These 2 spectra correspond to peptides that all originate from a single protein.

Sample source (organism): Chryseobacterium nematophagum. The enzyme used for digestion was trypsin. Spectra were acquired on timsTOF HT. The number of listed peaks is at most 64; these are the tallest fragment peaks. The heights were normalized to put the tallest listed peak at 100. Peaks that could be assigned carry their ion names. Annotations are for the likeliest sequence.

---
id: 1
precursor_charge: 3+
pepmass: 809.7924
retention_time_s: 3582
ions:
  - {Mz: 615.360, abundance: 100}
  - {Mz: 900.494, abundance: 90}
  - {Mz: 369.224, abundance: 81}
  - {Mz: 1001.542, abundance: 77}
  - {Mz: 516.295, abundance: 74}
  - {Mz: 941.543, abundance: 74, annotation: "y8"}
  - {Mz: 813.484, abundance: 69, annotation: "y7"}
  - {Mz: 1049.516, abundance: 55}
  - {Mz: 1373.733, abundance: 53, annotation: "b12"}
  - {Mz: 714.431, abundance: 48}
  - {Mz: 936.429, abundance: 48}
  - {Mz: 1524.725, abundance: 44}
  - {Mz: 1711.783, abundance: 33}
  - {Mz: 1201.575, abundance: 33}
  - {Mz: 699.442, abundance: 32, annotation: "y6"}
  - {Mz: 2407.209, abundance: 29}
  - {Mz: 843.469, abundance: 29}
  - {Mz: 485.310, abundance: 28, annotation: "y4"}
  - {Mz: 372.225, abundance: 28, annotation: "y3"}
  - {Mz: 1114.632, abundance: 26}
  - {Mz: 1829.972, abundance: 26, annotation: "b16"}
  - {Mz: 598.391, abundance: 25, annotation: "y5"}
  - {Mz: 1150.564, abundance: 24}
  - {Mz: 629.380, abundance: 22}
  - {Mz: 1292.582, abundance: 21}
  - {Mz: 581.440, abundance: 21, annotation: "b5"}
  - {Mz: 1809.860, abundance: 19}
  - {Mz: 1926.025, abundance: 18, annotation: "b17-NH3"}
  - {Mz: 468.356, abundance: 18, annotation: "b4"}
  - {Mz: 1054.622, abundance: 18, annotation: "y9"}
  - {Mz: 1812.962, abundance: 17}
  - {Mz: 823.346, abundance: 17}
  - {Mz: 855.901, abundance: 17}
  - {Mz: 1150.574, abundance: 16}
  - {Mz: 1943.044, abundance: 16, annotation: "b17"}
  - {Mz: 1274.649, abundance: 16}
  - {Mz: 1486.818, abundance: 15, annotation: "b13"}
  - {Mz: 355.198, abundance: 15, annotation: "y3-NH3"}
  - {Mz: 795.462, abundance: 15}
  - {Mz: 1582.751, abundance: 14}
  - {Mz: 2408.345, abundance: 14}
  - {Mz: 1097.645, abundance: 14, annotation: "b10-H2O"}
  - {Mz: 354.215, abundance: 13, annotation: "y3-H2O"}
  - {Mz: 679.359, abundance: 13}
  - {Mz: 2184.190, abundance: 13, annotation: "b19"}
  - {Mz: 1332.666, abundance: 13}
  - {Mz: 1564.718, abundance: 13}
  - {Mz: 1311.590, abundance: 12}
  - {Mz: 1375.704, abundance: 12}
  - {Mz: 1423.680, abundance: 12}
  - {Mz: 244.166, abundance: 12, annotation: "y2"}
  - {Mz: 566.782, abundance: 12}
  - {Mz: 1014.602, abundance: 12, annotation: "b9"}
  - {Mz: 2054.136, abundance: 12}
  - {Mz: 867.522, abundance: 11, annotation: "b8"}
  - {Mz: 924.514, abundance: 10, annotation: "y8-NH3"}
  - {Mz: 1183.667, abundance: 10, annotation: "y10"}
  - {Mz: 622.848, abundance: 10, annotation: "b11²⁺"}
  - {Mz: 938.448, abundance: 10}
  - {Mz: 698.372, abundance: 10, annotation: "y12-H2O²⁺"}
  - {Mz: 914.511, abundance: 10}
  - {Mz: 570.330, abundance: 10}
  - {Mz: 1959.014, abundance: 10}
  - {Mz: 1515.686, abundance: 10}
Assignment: KIIILGDNFTEELQNTILQPK (confidence 99%)

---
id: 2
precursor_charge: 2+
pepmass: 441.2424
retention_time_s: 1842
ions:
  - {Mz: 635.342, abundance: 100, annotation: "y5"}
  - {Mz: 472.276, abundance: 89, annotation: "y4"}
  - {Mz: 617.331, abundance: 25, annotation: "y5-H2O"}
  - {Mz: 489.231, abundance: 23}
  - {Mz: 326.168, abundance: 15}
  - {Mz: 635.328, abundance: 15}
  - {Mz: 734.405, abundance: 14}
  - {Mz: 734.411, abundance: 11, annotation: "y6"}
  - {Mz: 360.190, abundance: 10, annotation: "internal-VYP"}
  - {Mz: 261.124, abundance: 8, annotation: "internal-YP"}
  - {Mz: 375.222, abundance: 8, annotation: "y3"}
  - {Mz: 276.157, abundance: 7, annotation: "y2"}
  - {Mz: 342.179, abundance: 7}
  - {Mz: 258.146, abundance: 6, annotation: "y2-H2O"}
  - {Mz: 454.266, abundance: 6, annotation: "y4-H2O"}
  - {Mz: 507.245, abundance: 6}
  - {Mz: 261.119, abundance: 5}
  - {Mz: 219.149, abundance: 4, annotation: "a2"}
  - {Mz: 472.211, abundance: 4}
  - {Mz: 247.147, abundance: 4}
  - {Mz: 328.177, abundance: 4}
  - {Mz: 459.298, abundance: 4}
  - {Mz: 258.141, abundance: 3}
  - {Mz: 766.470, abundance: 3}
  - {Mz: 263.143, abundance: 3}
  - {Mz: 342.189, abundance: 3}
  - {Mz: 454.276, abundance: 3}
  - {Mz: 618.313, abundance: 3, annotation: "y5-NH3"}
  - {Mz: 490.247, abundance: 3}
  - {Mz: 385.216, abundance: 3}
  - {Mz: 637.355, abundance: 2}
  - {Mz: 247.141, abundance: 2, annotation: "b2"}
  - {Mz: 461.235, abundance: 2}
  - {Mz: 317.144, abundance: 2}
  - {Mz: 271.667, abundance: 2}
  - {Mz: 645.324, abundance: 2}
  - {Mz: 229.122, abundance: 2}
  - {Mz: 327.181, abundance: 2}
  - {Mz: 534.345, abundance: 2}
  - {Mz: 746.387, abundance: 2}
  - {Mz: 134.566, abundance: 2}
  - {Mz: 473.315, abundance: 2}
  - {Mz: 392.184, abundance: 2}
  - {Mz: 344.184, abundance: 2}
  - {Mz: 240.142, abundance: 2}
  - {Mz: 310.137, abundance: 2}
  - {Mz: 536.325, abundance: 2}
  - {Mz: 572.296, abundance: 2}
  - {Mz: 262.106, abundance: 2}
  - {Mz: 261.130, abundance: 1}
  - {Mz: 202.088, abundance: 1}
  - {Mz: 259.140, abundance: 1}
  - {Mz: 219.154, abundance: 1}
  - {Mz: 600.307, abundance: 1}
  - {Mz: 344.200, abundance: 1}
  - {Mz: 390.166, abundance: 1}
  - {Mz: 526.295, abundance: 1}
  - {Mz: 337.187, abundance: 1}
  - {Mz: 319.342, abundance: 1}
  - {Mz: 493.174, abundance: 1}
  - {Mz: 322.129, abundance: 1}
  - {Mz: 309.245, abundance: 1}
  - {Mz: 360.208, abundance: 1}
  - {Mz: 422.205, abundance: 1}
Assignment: FVYPVEK (confidence 99%)

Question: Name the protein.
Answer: Asparagine--tRNA ligase (asnS, A0A3M7TF71).

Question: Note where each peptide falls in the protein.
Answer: KIIILGDNFTEELQNTILQPK (92-112), FVYPVEK (342-348).

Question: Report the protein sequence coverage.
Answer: 28 out of 482 residues (6%).